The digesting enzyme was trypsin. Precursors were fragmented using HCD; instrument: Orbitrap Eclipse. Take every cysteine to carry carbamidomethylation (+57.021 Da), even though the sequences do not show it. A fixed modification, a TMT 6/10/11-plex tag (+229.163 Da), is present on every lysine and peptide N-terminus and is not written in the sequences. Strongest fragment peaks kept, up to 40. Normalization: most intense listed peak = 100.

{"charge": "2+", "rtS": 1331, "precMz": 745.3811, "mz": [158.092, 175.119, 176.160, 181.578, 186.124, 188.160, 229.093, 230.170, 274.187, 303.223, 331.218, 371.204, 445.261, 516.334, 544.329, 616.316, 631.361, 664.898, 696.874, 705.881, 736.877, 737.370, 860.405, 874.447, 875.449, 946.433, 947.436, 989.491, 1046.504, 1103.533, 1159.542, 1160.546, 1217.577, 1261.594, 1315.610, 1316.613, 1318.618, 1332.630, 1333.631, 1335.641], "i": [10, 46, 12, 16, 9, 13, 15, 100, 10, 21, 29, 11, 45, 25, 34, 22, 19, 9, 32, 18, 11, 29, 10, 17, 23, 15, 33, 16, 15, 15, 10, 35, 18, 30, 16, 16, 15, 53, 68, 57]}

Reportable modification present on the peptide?
Modifications to report: none.

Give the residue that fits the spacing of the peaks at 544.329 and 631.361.
Delta = 87.032; match: serine (S) (residue mass 87.032).

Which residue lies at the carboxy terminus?
Arginine, symbol R.

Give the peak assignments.
y1 +R 175.119; y2 +V 274.187; y5 +NNN 616.316; y8 +SNE 946.433; y10 +NV 1159.542; b1 +T 331.218; b2 +N 445.261; b3 +V 544.329; b4 +S 631.361; b6 +NE 874.447; y1-NH3 158.092; y3-NH3 371.204; a1 303.223; a3 516.334; cleaved tag 230.170

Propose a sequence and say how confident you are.
TNVSNENNNVR
Estimated probability: 0.99

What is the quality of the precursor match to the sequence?
m/z (calc) = 745.3815; error = -0.5 ppm.

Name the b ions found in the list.
b1, b2, b3, b4 and b6.

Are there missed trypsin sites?
No, none.

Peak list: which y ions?
y1, y2, y5, y8 and y10.